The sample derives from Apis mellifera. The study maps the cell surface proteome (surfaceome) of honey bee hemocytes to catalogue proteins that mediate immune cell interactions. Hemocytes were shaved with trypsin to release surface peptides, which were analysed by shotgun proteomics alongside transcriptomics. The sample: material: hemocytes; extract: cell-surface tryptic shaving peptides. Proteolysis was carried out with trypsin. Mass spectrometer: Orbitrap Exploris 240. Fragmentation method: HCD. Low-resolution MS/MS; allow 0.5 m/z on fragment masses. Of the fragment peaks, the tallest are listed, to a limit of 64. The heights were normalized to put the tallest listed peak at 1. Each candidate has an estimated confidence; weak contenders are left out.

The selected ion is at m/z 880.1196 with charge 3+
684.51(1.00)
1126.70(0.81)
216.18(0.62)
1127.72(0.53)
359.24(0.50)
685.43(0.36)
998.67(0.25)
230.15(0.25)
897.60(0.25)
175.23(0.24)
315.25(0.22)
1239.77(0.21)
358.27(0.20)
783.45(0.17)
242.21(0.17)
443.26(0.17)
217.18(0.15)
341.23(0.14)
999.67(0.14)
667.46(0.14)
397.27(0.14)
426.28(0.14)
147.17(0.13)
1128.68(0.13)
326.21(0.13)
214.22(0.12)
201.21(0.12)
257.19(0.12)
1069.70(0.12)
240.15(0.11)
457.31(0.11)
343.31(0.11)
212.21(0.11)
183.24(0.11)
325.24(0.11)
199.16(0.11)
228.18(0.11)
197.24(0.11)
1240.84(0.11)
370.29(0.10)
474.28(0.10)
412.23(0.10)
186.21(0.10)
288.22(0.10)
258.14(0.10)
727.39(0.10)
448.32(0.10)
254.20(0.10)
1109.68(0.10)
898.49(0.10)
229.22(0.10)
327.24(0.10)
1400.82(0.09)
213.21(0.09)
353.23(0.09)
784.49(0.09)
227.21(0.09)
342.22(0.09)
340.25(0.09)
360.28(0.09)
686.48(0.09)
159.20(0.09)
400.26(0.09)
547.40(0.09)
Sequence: TNVQDGEAGGITQQIGATNVPIDAIR (prob. 0.99)
Modified residues: none; Chemical formula: C110H184N34O41; Error: +0.4 ppm; Backbone bonds with an ion: 14 of 25; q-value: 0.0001; Taxon: Apis mellifera; Measured neutral mass: 2637.337 Da; Order not fixed by the main ion series: T1-N2, D5-Q14, P21-I22
Peaks accounted for: y1 175.23, y2 288.22, y3 359.24, y4 474.28, y6 684.51, y7 783.45, y8 897.60, y9 998.67, y10 1069.70, y11 1126.70, y12 1239.77, b2 216.18, b3 315.25, b4 443.26, y4-17 457.31, y6-17 667.46, y11-17 1109.68, b2-17 199.16, b4-17 426.28, b7-17 727.39, y3 iso1 360.28, y6 iso1 685.43, y7 iso1 784.49, y8 iso1 898.49, y9 iso1 999.67, y11 iso1 1127.72, y12 iso1 1240.84